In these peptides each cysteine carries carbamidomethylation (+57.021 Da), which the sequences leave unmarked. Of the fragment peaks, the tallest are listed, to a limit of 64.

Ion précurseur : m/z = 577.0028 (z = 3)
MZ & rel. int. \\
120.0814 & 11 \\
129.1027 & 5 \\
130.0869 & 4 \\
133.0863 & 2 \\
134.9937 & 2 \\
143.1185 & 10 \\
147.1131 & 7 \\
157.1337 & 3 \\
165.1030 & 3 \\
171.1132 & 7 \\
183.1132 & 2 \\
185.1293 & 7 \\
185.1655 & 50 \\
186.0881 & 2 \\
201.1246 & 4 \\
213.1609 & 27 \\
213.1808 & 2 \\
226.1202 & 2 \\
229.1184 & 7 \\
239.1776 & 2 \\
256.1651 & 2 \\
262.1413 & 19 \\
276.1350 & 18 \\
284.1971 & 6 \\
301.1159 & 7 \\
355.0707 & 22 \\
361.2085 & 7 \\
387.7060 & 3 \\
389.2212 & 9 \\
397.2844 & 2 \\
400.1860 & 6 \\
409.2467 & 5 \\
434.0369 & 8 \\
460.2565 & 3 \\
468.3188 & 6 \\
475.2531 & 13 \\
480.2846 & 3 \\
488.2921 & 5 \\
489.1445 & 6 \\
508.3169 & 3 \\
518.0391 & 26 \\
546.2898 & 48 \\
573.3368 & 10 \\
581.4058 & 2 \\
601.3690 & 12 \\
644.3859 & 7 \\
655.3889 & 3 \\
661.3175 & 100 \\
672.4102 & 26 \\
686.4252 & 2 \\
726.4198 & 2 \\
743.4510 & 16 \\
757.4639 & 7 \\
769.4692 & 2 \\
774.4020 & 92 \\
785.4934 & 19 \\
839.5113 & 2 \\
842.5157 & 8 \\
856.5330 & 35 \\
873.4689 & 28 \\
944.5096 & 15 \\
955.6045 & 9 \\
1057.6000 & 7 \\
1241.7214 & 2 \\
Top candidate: VIFQLALAVLDANVDK (secure)
Calculated monoisotopic mass: 1727.9822 Da
Precursor error: +2.5 ppm
Explained intensity: 81%
Backbone bonds with an ion: 13 of 15
Protein's organism: Homo sapiens
Order not fixed by the main ion series: V1-I2, F3-Q4
Assigned peaks: 120.0814 is imm. F; 129.1027 is y1-H2O; 130.0869 is y1-NH3; 143.1185 is internal AV-CO; 147.1131 is y1; 157.1337 is internal LA-CO; 171.1132 is internal AV; 185.1293 is internal LA; 185.1655 is a2; 186.0881 is internal AN; 201.1246 is internal LD-CO; 213.1609 is b2; 229.1184 is internal LD; 256.1651 is internal ALA; 262.1413 is y2; 276.1350 is internal FQ; 284.1971 is internal LAV; 301.1159 is internal DAN; 361.2085 is y3; 387.7060 is y7++; 389.2212 is internal IFQ; 397.2844 is internal LAVL; 400.1860 is internal DANV; 460.2565 is internal FQLA; 475.2531 is y4; 488.2921 is b4; 546.2898 is y5; 601.3690 is b5; 655.3889 is b6-NH3; 661.3175 is y6; 672.4102 is b6; 774.4020 is y7; 785.4934 is b7; 839.5113 is b8-NH3; 856.5330 is b8; 873.4689 is y8; 944.5096 is y9; 955.6045 is b9; 1057.6000 is y10; 1241.7214 is y12

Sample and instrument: Sample organism: Homo sapiens. The protein sample was treated with trypsin for digestion. Ions fragmented via HCD.